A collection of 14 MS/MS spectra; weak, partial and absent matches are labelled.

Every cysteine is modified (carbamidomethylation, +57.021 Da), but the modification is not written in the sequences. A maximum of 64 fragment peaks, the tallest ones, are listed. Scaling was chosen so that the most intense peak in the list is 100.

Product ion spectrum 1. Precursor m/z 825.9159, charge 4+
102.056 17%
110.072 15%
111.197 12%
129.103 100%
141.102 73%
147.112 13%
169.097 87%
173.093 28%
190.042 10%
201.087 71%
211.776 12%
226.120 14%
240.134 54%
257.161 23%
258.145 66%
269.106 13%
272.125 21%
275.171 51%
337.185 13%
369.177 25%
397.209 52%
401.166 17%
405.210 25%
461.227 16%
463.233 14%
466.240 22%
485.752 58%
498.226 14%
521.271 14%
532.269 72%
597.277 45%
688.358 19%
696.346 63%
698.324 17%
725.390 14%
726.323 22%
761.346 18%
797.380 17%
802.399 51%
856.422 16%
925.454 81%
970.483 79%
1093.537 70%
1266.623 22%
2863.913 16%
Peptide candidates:
#1 AEAEKPVEAPAPAAEEEVKSPGAAPANGVAADQK as its M+1 isotope [fairly confident]
Interpreted peaks: 102.056 = immonium E, 129.103 = y1-18, 141.102 = internal AP-28, 147.112 = y1, 169.097 = internal AP, 173.093 = a2, 201.087 = b2, 240.134 = internal APA, 257.161 = y2-18, 258.145 = y2-17, 272.125 = b3, 275.171 = y2, 337.185 = internal APAP, 369.177 = internal EAPA, 397.209 = internal PVEA, 401.166 = b4, 461.227 = y4, 463.233 = b9^2+, 485.752 = y10^2+, 521.271 = y11^2+, 532.269 = y5, 688.358 = y7, 725.390 = b7, 802.399 = y8, 856.422 = y9-17, 925.454 = b9, 970.483 = y10, 1093.537 = b11, 1266.623 = y14

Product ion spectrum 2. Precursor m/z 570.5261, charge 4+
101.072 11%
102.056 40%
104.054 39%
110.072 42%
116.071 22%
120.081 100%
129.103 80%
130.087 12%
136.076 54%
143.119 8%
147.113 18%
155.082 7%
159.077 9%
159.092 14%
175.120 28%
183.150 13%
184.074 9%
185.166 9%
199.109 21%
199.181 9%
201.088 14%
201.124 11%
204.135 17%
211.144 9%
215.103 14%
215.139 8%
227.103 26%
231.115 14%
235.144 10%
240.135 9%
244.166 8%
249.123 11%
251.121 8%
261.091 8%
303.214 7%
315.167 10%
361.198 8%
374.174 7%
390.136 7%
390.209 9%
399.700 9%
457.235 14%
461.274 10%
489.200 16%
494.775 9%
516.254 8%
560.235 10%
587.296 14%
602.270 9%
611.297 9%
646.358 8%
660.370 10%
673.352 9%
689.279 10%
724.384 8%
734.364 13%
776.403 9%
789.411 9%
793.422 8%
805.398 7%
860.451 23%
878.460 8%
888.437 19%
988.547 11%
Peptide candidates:
#1 LPEFDAEMEEVKAEAQKEGK as its M+1 isotope [confident]
Interpreted peaks: 101.072 = immonium Q, 102.056 = immonium E, 104.054 = immonium M, 120.081 = immonium F, 129.103 = y1-18, 130.087 = y1-17, 147.113 = y1, 183.150 = a2, 204.135 = y2, 211.144 = b2, 315.167 = y3-18, 374.174 = internal PEF, 390.136 = internal EME, 461.274 = y4, 489.200 = internal PEFD, 494.775 = y9^2+, 560.235 = internal PEFDA, 660.370 = y6, 673.352 = y12^2+, 689.279 = internal PEFDAE, 789.411 = y7, 860.451 = y8, 988.547 = y9

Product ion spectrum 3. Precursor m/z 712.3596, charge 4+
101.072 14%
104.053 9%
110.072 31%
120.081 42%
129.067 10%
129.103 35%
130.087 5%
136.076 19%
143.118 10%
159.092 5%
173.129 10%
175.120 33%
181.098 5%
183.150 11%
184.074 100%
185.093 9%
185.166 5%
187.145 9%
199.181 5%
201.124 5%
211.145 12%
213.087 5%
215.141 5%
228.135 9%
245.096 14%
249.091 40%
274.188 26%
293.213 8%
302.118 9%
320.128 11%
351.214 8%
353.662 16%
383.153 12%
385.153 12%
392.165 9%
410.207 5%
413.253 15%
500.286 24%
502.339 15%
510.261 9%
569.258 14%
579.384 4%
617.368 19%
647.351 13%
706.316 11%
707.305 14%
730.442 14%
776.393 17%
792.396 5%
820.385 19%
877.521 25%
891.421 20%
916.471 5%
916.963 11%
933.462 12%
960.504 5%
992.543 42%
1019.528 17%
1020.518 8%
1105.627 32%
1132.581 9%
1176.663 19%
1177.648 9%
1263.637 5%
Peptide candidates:
#1 QETIDHLLPM[Oxidation]FLQMLKDEFPEVR as its M+1 isotope [tentative]
#2 QETIDHLLPM[Oxidation]FLQ[Deamidated]MLKDEFPEVR [doubtful]
A deamidated peptide is hard to tell from a heavier isotope of the unmodified one.
Interpreted peaks for the leading candidate: 101.072 = a1, 104.053 = immonium M, 110.072 = immonium H, 120.081 = immonium F, 175.120 = y1, 274.188 = y2, 353.662 = b6-18^2+, 392.165 = internal PM[Oxidation]F, 410.207 = b7-18^2+, 500.286 = y4, 510.261 = y8^2+, 569.258 = b5-18, 647.351 = y5, 706.316 = b6-18, 707.305 = b6-17, 776.393 = y6, 820.385 = b7-17, 891.421 = y7, 933.462 = b8-17, 1019.528 = y8, 1263.637 = y10

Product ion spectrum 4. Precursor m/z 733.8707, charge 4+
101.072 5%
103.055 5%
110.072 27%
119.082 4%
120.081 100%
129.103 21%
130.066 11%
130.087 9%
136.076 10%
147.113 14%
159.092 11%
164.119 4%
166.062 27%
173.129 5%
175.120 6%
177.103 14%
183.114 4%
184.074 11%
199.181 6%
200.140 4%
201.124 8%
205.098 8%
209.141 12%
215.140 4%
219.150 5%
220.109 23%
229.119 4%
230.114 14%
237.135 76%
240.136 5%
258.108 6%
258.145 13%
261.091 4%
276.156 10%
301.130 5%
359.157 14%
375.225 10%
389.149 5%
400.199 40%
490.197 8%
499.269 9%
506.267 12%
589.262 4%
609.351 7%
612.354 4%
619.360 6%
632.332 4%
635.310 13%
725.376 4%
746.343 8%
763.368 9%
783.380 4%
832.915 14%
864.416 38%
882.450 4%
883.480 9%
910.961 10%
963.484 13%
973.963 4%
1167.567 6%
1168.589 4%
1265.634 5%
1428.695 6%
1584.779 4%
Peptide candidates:
#1 VHYVLDRPPEGWTGGVGFVTQEMVEK as its M+2 isotope [confident]
Interpreted peaks: 101.072 = immonium Q, 110.072 = immonium H, 120.081 = immonium F, 129.103 = y1-18, 130.066 = y2-17^2+, 130.087 = y1-17, 136.076 = immonium Y, 147.113 = y1, 159.092 = immonium W, 173.129 = internal VT-28, 177.103 = internal GF-28, 183.114 = internal VT-18, 201.124 = internal VT, 205.098 = internal GF, 209.141 = a2, 229.119 = internal LD, 230.114 = internal TQ, 237.135 = b2, 258.108 = internal QE, 258.145 = y2-18, 261.091 = internal EM, 276.156 = y2, 301.130 = internal HY, 359.157 = internal TQE, 375.225 = y3, 389.149 = internal QEM, 400.199 = b3, 490.197 = internal TQEM, 499.269 = b4, 506.267 = y4, 612.354 = b5, 632.332 = b11^2+, 635.310 = y5, 725.376 = b12^2+, 746.343 = y6-17, 763.368 = y6, 832.915 = b15^2+, 864.416 = y7, 882.450 = b16^2+, 883.480 = b7, 910.961 = b17^2+, 963.484 = y8, 1167.567 = y10

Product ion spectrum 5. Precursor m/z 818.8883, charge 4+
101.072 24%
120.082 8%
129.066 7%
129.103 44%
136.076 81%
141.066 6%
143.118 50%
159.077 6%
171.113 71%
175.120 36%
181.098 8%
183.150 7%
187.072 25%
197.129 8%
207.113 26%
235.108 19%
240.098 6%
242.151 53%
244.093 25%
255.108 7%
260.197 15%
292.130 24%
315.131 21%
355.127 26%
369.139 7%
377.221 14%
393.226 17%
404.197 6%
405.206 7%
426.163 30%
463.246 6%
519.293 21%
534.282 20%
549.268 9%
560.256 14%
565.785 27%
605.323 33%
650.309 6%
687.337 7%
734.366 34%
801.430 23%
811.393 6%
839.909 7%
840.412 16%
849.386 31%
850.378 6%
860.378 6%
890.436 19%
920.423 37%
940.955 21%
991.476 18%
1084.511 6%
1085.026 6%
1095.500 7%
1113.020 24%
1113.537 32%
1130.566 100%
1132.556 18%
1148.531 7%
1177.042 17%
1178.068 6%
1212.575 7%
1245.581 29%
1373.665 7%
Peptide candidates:
#1 GIAYQQDAAGAGGETTTGTFKDPLADEAACKR as its M+2 isotope [fairly confident]
#2 GIAYQQ[Deamidated]DAAGAGGETTTGTFKDPLADEAACKR as its M+1 isotope [doubtful]
A deamidated peptide is hard to tell from a heavier isotope of the unmodified one.
Interpreted peaks for the leading candidate: 101.072 = immonium Q, 120.082 = immonium F, 129.066 = internal AG, 136.076 = immonium Y, 141.066 = internal TG-18, 143.118 = a2, 159.077 = internal TG, 171.113 = b2, 175.120 = y1, 187.072 = internal DA, 207.113 = internal AY-28, 235.108 = internal AY, 242.151 = b3, 244.093 = internal QD, 292.130 = internal YQ, 315.131 = internal QDA, 405.206 = b4, 463.246 = y3, 534.282 = y4, 565.785 = y10^2+, 605.323 = y5, 687.337 = y12^2+, 734.366 = y6, 811.393 = y14^2+, 839.909 = y15^2+, 840.412 = y15^2+ isotope, 849.386 = y7, 890.436 = y16^2+, 920.423 = y8, 940.955 = y17^2+, 991.476 = y18^2+, 1084.511 = y20^2+, 1113.020 = y21^2+, 1113.537 = y10-17, 1130.566 = y10, 1148.531 = y22^2+, 1177.042 = y23^2+, 1212.575 = y24^2+, 1245.581 = y11, 1373.665 = y12

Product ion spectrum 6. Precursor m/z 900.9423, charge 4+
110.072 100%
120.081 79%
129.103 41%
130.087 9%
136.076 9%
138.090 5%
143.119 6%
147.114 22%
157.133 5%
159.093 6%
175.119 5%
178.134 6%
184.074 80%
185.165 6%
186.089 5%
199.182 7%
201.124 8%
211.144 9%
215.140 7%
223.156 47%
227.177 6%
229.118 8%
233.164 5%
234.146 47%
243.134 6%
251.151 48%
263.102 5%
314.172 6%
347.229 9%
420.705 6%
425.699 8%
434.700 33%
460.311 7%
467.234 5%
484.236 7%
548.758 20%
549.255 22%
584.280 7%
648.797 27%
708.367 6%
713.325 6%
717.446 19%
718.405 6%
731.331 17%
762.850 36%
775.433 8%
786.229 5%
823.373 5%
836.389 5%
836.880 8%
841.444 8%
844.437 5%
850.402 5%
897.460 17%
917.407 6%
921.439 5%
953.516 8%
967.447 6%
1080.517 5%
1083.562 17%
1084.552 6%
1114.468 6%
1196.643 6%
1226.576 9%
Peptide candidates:
#1 HLSEYTHVEAELDFIEFNDLLDHLEEIISK as its M+2 isotope [tentative]
#2 HLSEYTHVEAELDFIEFN[Deamidated]DLLDHLEEIISK as its M+1 isotope [tentative]
A deamidated peptide is hard to tell from a heavier isotope of the unmodified one.
Interpreted peaks for the leading candidate: 110.072 = immonium H, 120.081 = immonium F, 129.103 = y1-18, 130.087 = y1-17, 136.076 = immonium Y, 147.114 = y1, 199.182 = internal LL-28, 201.124 = internal LS, 215.140 = internal EL-28, 223.156 = a2, 227.177 = internal LL, 229.118 = internal VE, 234.146 = y2, 243.134 = internal EL, 251.151 = b2, 263.102 = internal DF, 314.172 = internal AEL, 347.229 = y3, 425.699 = b7-18^2+, 434.700 = b7^2+, 460.311 = y4, 467.234 = b4, 484.236 = b8^2+, 548.758 = b9^2+, 549.255 = b9^2+ isotope, 584.280 = b10^2+, 648.797 = b11^2+, 713.325 = b6-18, 718.405 = y6, 731.331 = b6, 762.850 = b13^2+, 836.389 = b14^2+, 967.447 = b8, 1083.562 = y9, 1196.643 = y10

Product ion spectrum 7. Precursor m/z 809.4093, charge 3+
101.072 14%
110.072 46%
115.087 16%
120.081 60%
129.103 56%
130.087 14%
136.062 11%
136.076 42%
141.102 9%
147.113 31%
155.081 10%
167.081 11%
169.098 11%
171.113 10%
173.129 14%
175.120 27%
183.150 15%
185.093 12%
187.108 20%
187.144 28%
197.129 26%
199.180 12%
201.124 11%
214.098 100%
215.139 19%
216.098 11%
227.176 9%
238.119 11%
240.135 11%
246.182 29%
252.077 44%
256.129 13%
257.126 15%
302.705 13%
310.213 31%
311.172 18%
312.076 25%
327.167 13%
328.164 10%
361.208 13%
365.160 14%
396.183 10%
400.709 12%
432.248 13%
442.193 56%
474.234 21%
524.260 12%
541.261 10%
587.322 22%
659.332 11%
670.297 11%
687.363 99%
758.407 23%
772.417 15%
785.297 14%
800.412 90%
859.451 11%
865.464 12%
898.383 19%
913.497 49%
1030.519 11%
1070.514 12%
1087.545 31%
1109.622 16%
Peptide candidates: no reliable match

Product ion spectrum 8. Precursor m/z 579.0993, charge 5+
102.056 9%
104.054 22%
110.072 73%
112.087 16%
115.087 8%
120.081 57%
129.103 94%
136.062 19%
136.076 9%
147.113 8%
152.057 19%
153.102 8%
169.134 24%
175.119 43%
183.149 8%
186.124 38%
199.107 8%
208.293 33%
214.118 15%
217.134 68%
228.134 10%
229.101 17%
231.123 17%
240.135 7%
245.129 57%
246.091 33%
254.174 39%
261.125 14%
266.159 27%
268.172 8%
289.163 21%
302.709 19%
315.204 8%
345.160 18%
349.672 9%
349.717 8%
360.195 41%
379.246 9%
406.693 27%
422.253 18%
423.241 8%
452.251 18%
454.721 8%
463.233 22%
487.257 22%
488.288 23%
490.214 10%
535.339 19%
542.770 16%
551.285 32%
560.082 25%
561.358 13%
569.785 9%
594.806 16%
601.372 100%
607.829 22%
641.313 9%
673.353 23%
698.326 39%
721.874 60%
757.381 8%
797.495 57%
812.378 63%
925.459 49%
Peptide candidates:
#1 KHGVIPEKPPS[Phospho]PTPMIQEAIEEARR as its M+1 isotope [tentative]
#2 KHGVIPEKPPSPT[Phospho]PMIQEAIEEARR as its M+1 isotope [tentative]
The doubt is over which residue is modified.
Interpreted peaks for the leading candidate: 102.056 = immonium E, 104.054 = immonium M, 110.072 = immonium H, 112.087 = immonium R-17, 175.119 = y1, 266.159 = b2, 268.172 = b5^2+, 422.253 = b4, 452.251 = internal PEKP, 487.257 = y8^2+, 535.339 = b5, 542.770 = y9-17^2+, 551.285 = y9^2+, 607.829 = y10^2+, 673.353 = y11^2+, 721.874 = y12^2+

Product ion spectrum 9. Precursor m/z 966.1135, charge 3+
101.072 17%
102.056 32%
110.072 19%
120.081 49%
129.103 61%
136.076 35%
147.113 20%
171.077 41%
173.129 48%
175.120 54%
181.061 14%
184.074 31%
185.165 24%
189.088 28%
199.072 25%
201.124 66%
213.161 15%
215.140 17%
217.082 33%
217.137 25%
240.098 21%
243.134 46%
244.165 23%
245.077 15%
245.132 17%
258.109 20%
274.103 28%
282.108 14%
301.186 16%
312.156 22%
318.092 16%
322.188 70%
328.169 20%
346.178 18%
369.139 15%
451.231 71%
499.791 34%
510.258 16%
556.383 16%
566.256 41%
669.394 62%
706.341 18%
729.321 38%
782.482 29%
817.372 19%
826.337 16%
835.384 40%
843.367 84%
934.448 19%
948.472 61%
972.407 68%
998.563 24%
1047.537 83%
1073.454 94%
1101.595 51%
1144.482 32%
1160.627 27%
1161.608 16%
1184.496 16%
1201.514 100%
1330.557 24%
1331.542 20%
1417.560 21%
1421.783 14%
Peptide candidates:
#1 LSDDFKEIVIESTSEGATENYDEFR as its M+2 isotope [confident]
Interpreted peaks: 102.056 = immonium E, 120.081 = immonium F, 136.076 = immonium Y, 171.077 = internal ST-18, 173.129 = a2, 175.120 = y1, 185.165 = internal IV-28, 189.088 = internal ST, 199.072 = internal ES-18, 201.124 = b2, 213.161 = internal IV, 215.140 = internal EI-28, 217.082 = internal ES, 240.098 = internal EGA-18, 243.134 = internal EI, 245.077 = internal DE, 258.109 = internal EGA, 274.103 = internal SEG, 318.092 = internal SDD, 322.188 = y2, 451.231 = y3, 566.256 = y4, 706.341 = b6, 729.321 = y5, 817.372 = b7-18, 826.337 = y6-17, 835.384 = b7, 843.367 = y6, 948.472 = b8, 972.407 = y7, 1047.537 = b9, 1073.454 = y8, 1144.482 = y9, 1160.627 = b10, 1184.496 = y10-17, 1201.514 = y10, 1330.557 = y11

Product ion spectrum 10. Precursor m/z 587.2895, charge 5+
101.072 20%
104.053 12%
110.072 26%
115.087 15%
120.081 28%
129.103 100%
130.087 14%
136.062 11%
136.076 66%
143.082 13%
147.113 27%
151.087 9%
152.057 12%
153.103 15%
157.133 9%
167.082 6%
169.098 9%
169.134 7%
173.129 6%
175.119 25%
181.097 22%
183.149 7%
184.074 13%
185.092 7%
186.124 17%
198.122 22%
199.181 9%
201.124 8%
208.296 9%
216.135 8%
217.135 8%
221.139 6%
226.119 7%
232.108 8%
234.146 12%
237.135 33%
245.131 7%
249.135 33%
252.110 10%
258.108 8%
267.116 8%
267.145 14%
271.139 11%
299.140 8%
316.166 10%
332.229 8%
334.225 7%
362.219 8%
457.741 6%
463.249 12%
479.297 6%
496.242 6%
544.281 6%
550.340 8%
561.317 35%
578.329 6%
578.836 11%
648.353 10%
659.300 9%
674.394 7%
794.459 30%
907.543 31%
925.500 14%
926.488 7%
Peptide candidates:
#1 AAQEPS[Phospho]YQRPGSAAGGAAAAIGGHLPAFAR as its M+2 isotope [doubtful]
#2 AAQEPSY[Phospho]QRPGSAAGGAAAAIGGHLPAFAR as its M+2 isotope [doubtful]
#3 AAQEPSYQRPGS[Phospho]AAGGAAAAIGGHLPAFAR as its M+2 isotope [doubtful]
The doubt is over which residue is modified.
Interpreted peaks for the leading candidate: 101.072 = immonium Q, 110.072 = immonium H, 115.087 = a2, 120.081 = immonium F, 136.076 = immonium Y, 143.082 = b2, 175.119 = y1, 252.110 = internal GGH, 271.139 = b3, 316.166 = internal PAF, 463.249 = y9^2+, 544.281 = y5-17, 561.317 = y5, 674.394 = y6, 925.500 = y9

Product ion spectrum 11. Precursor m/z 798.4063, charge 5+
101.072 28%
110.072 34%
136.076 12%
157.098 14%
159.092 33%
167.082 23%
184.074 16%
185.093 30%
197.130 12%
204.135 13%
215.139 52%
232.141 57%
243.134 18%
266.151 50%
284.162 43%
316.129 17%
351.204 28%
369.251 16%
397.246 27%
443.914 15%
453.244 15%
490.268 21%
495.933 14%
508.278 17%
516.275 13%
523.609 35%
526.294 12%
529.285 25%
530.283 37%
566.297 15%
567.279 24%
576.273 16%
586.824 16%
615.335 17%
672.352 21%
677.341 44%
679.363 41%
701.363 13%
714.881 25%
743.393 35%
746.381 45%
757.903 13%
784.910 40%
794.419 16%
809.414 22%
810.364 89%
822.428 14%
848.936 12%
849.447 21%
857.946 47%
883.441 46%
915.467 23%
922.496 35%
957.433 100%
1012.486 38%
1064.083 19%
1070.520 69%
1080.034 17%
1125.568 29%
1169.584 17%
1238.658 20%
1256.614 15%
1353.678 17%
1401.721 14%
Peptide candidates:
#1 MRGEVVHIHLGQAGTQLGNSAWELYLLEHGLTQDGR as its M+2 isotope [fairly confident]
Interpreted peaks: 101.072 = immonium Q, 110.072 = immonium H, 136.076 = immonium Y, 159.092 = immonium W, 197.130 = internal LT-18, 215.139 = internal LT, 232.141 = y2, 243.134 = internal EL, 316.129 = internal WE, 453.244 = b12^3+, 495.933 = b14^3+, 530.283 = b9^2+, 576.273 = y5, 586.824 = b10^2+, 615.335 = b11^2+, 672.352 = b6, 679.363 = b12^2+, 701.363 = y12^2+, 714.881 = b13^2+, 743.393 = b14^2+, 746.381 = y7, 757.903 = y13^2+, 784.910 = b15-18^2+, 809.414 = b7, 822.428 = y14^2+, 848.936 = b16-18^2+, 857.946 = b16^2+, 883.441 = y8, 915.467 = y15^2+, 922.496 = b8, 1012.486 = y9, 1080.034 = y19^2+, 1125.568 = y10, 1238.658 = y11, 1401.721 = y12

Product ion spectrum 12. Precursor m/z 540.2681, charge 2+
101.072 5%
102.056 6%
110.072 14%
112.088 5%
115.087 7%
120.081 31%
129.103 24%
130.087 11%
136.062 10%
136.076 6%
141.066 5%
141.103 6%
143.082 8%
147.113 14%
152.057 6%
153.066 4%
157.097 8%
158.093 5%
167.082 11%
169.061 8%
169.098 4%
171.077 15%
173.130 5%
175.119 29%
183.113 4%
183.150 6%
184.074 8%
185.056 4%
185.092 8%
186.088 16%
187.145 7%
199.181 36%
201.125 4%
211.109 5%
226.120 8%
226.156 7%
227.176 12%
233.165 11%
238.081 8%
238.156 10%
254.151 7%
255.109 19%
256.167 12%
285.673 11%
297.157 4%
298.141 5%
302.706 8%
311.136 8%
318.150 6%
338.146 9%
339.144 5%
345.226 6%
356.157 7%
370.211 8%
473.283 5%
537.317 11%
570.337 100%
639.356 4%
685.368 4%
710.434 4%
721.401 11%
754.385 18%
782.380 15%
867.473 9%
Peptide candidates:
#1 LLS[Phospho]DPQAVR as its M+1 isotope [confident]
Interpreted peaks: 101.072 = immonium Q, 112.088 = immonium R-17, 158.093 = y1-17, 175.119 = y1, 199.181 = a2, 227.176 = b2, 285.673 = y5^2+, 297.157 = internal PQA, 345.226 = y3, 473.283 = y4, 570.337 = y5, 685.368 = y6, 754.385 = y7-98, 867.473 = y8-98

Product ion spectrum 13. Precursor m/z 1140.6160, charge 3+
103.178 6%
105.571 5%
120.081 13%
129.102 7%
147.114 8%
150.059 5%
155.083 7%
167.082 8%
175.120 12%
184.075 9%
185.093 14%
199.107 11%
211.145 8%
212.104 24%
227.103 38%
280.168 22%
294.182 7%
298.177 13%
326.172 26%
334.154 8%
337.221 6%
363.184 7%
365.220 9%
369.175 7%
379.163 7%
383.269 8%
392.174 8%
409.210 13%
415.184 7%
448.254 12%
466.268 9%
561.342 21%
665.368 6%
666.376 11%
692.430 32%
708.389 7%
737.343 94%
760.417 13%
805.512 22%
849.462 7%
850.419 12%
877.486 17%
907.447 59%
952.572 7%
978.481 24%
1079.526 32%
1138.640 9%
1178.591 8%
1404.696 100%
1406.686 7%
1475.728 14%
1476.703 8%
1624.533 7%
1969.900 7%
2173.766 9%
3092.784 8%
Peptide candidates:
#1 FWPGPLTILLPNPSPSLLAPEVTAGLPTFGCR as its M+1 isotope [fairly confident]
Interpreted peaks: 120.081 = immonium F, 155.083 = internal PG, 167.082 = internal PS-18, 175.120 = y1, 185.093 = internal PS, 199.107 = internal PT, 211.145 = internal PL, 212.104 = internal PN, 227.103 = internal PE, 280.168 = internal PSL-18, 298.177 = internal PSL, 326.172 = internal PEV, 334.154 = b2, 365.220 = internal PGPL, 369.175 = y6^2+, 392.174 = y3, 466.268 = internal PGPLT, 737.343 = y6, 850.419 = y7, 907.447 = y8, 978.481 = y9, 1079.526 = y10, 1178.591 = y11, 1404.696 = y13, 1475.728 = y14

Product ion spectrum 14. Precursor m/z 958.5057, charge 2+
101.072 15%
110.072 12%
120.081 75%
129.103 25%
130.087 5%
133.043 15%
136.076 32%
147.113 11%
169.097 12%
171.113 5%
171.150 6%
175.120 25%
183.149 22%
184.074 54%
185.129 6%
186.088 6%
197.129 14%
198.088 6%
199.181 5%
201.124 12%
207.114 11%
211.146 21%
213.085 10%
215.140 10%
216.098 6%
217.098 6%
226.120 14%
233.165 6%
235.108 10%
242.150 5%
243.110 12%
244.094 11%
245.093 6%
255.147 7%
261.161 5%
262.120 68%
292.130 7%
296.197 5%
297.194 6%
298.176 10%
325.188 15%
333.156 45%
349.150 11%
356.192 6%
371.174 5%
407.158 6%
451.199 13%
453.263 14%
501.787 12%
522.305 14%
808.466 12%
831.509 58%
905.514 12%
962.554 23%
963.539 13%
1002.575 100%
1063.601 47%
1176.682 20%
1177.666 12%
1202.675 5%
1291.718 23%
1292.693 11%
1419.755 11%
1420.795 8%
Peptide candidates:
#1 FNAYQDLTMPLVSFLR as its M+1 isotope [fairly confident]
Interpreted peaks: 101.072 = immonium Q, 120.081 = immonium F, 136.076 = immonium Y, 175.120 = y1, 183.149 = internal PL-28, 186.088 = internal NA, 197.129 = internal LT-18, 207.114 = internal AY-28, 211.146 = internal PL, 215.140 = internal LT, 216.098 = internal QD-28, 233.165 = internal FL-28, 235.108 = internal AY, 244.094 = internal QD, 245.093 = b2-17, 261.161 = internal FL, 262.120 = b2, 292.130 = internal YQ, 333.156 = b3, 349.150 = internal NAY, 407.158 = internal YQD, 522.305 = y4, 831.509 = y7, 962.554 = y8, 1063.601 = y9, 1176.682 = y10, 1291.718 = y11, 1419.755 = y12

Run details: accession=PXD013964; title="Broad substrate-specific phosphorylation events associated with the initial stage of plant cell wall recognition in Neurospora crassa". The origin of the sample is Neurospora crassa. Digestion: trypsin. The instrument was Q Exactive.